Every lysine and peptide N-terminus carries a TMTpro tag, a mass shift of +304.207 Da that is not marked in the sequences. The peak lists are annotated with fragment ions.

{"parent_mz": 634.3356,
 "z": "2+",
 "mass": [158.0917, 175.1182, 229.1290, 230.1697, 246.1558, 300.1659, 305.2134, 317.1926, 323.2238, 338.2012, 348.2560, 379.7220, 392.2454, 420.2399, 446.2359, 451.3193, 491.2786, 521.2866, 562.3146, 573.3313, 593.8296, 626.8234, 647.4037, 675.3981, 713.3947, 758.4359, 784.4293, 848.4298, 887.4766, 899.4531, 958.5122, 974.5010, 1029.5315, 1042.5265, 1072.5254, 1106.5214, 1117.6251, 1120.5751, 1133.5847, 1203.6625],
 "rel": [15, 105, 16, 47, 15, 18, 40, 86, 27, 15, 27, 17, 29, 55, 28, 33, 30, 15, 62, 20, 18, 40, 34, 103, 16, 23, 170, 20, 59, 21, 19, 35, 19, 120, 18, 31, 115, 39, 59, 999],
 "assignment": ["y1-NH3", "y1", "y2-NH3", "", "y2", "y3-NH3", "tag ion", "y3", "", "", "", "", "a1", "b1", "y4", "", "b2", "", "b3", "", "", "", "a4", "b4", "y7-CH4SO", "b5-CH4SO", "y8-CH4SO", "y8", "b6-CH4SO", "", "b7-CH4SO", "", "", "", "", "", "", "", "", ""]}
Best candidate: DAALM[Oxidation]EAAR (99%)
Modified residues: oxidation on M5 | Elemental formula: C46[13C]7H91N13[15N]2O18S | Calculated mass: 1266.6563 Da | Mass error: +0.3 ppm | Bonds covered: 8 of 8 | Source protein: Mitochondrial disaggregase (Clpb, Q60649) | Residues: 135-143 | Organism: Mus musculus

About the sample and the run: Source species: Mus musculus. Sample conditions: strain: C57BL/6J; genotype: wild type; mixed in run: ages 6, 15, 24 and 30 months. Proteins were cut into peptides with trypsin. MS used: Orbitrap Fusion Lumos.